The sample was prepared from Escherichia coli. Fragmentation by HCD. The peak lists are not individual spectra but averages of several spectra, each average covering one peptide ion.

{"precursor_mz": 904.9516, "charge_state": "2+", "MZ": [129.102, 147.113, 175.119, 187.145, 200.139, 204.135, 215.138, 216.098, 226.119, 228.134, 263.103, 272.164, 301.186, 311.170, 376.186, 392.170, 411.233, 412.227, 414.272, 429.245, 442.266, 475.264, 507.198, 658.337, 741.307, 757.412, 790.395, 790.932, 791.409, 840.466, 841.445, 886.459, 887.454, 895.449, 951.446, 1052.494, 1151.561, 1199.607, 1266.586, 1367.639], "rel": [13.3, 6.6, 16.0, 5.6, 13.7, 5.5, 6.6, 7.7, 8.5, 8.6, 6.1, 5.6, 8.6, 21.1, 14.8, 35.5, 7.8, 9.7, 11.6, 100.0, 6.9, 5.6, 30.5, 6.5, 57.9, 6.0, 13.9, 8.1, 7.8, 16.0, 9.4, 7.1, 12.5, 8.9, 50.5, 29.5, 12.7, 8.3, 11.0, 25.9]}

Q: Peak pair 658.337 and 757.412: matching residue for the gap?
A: Difference 99.075, in line with valine (V) (residue mass 99.068).

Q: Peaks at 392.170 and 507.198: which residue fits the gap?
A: The two peaks differ by 115.028; this matches asparagine (N) with deamidation, residue mass 115.027.

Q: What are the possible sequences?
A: ITNITDVTPIPHN(+0.98)GC(+57.02)R
Confidence: 99%

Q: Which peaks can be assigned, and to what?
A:
ion	m/z
y1	175.119
a2	187.145
internal NI-28	200.139
b2	215.138
internal TN	216.098
internal NI	228.134
a3	301.186
b3-18	311.170
y3	392.170
a4	414.272
b4	442.266
y4	507.198
b6	658.337
y6	741.307
b7	757.412
y8	951.446
y9	1052.494
y10	1151.561
y11	1266.586
y12	1367.639

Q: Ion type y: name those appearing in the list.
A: y1, y3, y4, y6, y8, y9, y10, y11 and y12.

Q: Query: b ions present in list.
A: b2, b4, b6 and b7.

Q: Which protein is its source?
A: Small ribosomal subunit protein uS11 (rpsK, P0A7R9), residues 107 to 122.

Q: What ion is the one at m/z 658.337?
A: m/z 658.337 is identified as b6, representing the first 6 residues (ITNITD), charge 1+.